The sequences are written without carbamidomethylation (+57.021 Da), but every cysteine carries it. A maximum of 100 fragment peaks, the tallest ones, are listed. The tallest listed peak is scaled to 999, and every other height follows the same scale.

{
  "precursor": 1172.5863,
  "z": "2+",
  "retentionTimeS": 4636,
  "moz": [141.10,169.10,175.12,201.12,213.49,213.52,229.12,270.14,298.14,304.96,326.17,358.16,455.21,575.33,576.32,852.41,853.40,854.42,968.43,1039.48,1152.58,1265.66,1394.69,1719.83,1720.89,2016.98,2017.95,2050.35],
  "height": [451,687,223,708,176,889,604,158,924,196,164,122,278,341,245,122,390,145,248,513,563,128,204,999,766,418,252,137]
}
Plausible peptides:
1. DLVPAEPLDEILADYDTWLR (0.99)
Molecular formula: C107H162N24O35
Calculated monoisotopic mass: 2343.1634 Da
Error: -2.3 ppm
Matched intensity: 64%
Residues whose order the peaks leave open: D1-L2, P4-E6, P7-D9, Y15-D16, T17-L19
Marked peaks:
175.12,y1
575.33,y4
853.40,y6
968.43,y7
1039.48,y8
1152.58,y9
1265.66,y10
1394.69,y11
1719.83,y14
2016.98,y17
229.12,b2
201.12,a2
141.10,internal PA-CO
169.10,internal PA
326.17,internal PLD
358.16,internal LDE
455.21,internal EPLD

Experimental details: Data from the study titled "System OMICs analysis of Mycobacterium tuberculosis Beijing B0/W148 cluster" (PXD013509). Material from Mycobacterium tuberculosis was analysed. Cells grown statically in Middlebrook 7H9 with OADC, bead-beating lysis, SDS/DTT, 1D SDS-PAGE, in-gel trypsin digestion (fractionated or total load), C18 cleanup; nano-LC C18 with Q Exactive HF, data-dependent top-25 HCD. Experimental condition: material: cells; medium: Middlebrook 7H9 with OADC; extract: whole-cell lysate, in-gel trypsin digest. Digestion protease: trypsin.